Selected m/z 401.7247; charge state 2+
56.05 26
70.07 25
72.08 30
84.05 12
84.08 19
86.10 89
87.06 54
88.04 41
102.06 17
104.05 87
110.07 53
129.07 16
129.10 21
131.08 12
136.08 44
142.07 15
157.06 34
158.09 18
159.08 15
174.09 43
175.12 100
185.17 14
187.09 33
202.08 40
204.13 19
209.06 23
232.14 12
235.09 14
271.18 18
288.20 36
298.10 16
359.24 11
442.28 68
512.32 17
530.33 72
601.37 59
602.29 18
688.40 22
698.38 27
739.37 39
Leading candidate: NSAEILR
Estimated probability: 99%
Alternatives: -
Modifications: none
Formula: C33H59N11O12
Intensity explained: 47%
Bonds covered: 5 of 6
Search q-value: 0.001
Protein match: Thioredoxin domain-containing protein (SMACR_07435, A0A8S8ZLW2)
Protein positions: 160-166
Precursor neutral mass: 801.435 Da
Stretches of unproven order: E4-I5
Explained peaks: 175.12 -> y1, 86.10 -> L/I immonium, 530.33 -> y4, 601.37 -> y5, 87.06 -> a1, 174.09 -> a2, 202.08 -> b2, 288.20 -> y2, 688.40 -> y6, 271.18 -> y2-NH3, 158.09 -> y1-NH3, 512.32 -> y4-H2O, 102.06 -> E immonium, 159.08 -> SA internal, 131.08 -> SA-CO internal, 84.05 -> E-H2O immonium

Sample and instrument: The sample material stems from Sordaria macrospora. The proteins were cleaved with trypsin. Acquisition was done on Q Exactive HF. The peak lists were processed by MaxQuant, which moves fragments of known charge to their 1+ m/z.